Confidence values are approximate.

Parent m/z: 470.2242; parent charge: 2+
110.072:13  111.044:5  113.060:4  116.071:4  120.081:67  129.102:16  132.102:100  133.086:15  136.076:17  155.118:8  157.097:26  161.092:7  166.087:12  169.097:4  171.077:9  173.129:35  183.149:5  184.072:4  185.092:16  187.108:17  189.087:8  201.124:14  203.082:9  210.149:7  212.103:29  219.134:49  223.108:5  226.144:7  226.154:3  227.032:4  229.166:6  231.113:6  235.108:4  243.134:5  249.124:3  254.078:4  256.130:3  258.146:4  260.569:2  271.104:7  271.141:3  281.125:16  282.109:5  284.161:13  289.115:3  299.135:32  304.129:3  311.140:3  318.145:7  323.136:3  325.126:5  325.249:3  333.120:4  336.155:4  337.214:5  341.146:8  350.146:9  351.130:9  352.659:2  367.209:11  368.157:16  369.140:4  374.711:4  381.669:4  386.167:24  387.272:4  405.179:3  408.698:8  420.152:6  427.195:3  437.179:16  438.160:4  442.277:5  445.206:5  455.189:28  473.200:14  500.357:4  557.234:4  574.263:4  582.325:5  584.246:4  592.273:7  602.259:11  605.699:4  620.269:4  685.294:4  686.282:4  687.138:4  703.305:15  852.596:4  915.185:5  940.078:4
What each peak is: {"y1": 132.102, "imm(F)": 120.081, "y2": 219.134, "b3": 299.135, "int(PN)": 212.103, "b5-H2O": 455.189, "a2": 157.097, "b4": 386.167, "b4-H2O": 368.157, "b3-H2O": 281.125, "b2": 185.092, "b7-H2O": 703.305, "b5": 473.200, "y2-H2O": 201.124, "b6-H2O": 602.259, "int(TS-H2O)": 171.077, "int(TS)": 189.087, "a6": 592.273, "int(NSS-H2O)": 271.104, "int(SFT-H2O)": 318.145, "int(TS-CO)": 161.092, "int(FT-H2O)": 231.113, "a5": 445.206, "b3-NH3": 282.109, "int(SFT)": 336.155, "b4-NH3": 369.140, "b6": 620.269, "int(SF)": 235.108, "a3": 271.141, "int(FT)": 249.124, "int(NSS)": 289.115}
Potential peptides:
1. SPNSSFTSL (confidence 99%)
Modifications: none; Elemental formula: C40H62N10O16; Calculated monoisotopic mass: 938.4345 Da; Precursor error: -0.7 ppm; Explained intensity: 57%; Backbone bonds with an ion: 7 of 8; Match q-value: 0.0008; Protein match: Hematopoietically-expressed homeobox protein HHEX (HHEX, Q03014)

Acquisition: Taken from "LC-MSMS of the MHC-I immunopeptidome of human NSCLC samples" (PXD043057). The biological material was derived from Homo sapiens. Sample details: material: lung tumor tissue; clinical group: non-small cell lung carcinoma; extract: MHC class I immunoprecipitation (W6/32), eluted peptides. Was there a digestion step? No, the peptides were measured without protease treatment. The data come from orbitrap.